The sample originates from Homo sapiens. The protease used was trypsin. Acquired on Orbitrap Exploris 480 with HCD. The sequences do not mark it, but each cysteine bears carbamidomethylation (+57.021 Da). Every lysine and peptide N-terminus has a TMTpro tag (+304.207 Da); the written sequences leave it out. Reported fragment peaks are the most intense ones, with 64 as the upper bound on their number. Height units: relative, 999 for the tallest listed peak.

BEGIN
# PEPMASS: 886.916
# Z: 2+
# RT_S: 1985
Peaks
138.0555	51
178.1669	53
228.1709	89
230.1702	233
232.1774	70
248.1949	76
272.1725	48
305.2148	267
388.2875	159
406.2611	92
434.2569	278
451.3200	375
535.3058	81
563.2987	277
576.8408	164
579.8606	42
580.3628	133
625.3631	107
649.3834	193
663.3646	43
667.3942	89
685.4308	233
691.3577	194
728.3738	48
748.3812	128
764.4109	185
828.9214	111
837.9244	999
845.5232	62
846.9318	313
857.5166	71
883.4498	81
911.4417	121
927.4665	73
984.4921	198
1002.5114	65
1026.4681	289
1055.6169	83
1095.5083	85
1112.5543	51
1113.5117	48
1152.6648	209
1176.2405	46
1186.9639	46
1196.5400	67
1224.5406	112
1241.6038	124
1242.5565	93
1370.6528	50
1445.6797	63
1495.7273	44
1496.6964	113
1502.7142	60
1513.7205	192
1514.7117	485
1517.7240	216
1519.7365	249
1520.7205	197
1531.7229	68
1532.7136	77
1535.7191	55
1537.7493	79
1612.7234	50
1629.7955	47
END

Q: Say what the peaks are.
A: 451.3200 y1, 580.3628 y2, 434.2569 b1, 563.2987 b2, 691.3577 b3, 748.3812 b4, 911.4417 b5, 1026.4681 b6, 649.3834 y3-H3PO4, 764.4109 y4-H3PO4, 927.4665 y5-H3PO4, 984.4921 y6-H3PO4, 1112.5543 y7-H3PO4, 1241.6038 y8-H3PO4, 1224.5406 b8-H3PO4, 406.2611 a1, 535.3058 a2, 663.3646 a3, 883.4498 a5, 837.9244 parent-H3PO4^2+, 305.2148 cleaved tag

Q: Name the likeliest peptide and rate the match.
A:
  EEQGYDS(ph)EK [99%]

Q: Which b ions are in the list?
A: b1, b2, b3, b4, b5 and b6.

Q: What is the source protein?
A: Serine/arginine-rich splicing factor 11 (SRSF11, Q05519), residues 428 to 436.

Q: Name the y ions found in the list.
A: y1 and y2.